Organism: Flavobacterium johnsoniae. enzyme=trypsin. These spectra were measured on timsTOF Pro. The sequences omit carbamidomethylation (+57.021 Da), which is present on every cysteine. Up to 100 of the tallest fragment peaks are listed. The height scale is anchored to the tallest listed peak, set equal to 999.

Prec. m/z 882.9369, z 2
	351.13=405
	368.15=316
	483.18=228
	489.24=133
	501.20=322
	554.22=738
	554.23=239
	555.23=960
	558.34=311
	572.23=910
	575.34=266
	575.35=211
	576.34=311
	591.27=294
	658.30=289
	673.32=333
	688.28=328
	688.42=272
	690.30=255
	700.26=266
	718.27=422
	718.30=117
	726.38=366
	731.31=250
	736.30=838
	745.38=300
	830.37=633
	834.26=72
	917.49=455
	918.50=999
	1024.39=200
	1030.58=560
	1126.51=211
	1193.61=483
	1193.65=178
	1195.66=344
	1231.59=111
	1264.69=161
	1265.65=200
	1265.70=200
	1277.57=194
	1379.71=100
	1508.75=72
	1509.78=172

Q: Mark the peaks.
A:
m/z 368.15: b3-H2O
m/z 483.18: b4-H2O
m/z 501.20: b4
m/z 554.22: b5-H2O
m/z 572.23: b5
m/z 575.34: y5
m/z 688.42: y6
m/z 718.27: b6-NH3
m/z 745.38: y13-H2O++
m/z 830.37: b7-H2O
m/z 917.49: y8
m/z 1030.58: y9
m/z 1193.65: y10
m/z 1264.69: y11
m/z 1265.70: y11 13C
m/z 1277.57: b11
m/z 1379.71: y12

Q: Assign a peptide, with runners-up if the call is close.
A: EQQDAYINDISEVIK
Certainty: 99%

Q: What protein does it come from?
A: GTP pyrophosphokinase (SAMN05444388_10639, A0A1M5PTW2), residues 221 to 235.

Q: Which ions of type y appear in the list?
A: y5, y6, y8, y9, y10, y11 and y12.

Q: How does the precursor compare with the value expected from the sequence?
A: Since the calculated m/z is 882.9362, the error works out to +0.8 ppm.